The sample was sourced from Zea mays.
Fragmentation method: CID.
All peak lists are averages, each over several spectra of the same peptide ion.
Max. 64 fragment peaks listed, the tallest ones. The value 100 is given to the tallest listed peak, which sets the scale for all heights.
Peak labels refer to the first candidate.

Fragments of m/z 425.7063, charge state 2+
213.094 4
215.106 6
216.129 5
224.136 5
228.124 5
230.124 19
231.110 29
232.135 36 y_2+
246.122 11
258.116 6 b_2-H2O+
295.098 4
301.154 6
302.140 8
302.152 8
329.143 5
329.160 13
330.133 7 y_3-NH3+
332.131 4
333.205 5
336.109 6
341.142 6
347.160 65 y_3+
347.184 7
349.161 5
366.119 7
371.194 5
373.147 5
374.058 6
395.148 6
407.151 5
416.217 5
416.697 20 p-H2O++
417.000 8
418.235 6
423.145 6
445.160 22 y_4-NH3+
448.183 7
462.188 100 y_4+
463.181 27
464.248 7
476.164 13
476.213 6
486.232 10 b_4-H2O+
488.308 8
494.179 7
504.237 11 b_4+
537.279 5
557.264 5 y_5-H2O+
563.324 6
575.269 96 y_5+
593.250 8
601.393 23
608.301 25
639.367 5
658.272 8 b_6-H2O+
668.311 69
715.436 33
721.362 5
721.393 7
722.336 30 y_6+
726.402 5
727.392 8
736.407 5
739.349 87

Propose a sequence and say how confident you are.
QFIDN[Deamidated]GR
Certainty: confident